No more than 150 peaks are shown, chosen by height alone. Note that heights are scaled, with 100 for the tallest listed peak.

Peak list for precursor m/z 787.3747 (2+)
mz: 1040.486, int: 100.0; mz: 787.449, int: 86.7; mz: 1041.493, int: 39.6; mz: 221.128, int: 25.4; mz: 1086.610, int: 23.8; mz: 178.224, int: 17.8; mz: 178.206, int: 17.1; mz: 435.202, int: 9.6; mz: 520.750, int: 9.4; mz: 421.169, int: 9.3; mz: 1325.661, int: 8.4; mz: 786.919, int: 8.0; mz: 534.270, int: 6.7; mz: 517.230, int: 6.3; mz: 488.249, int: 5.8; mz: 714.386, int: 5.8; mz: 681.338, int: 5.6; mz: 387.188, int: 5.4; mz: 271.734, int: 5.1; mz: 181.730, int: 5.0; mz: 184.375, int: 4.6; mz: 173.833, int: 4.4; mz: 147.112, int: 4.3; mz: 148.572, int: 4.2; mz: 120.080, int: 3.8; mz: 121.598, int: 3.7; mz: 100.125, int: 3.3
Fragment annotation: 147.11 [y1]; 435.20 [y4]; 534.27 [y5]; 681.34 [y6]; 520.75 [y9²⁺]; 421.17 [b4]; 1040.49 [b9]; 221.13 [a2]; 120.08 [immonium F]; 1041.49 [b9+i]
Peptide: TFDGLPFDFVGAC(cam)K
How sure: probable
Alternatives: none found
Chemical formula: C73H104N16O21S | Calculated mass: 1572.7283 Da | Precursor error: +4.2 ppm | Intensity explained: 50% | Order taken from the database: T1-G4, P6-D8, G11-C13

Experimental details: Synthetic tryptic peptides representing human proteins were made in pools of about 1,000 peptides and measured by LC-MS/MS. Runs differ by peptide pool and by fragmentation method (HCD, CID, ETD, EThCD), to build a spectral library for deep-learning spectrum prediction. Conditions of this sample: run type: standard; material: synthetic tryptic peptide pool. Peptides were fragmented with HCD and the spectra were recorded on Orbitrap Fusion ETD. No biological sample was used; the peptides were synthesised.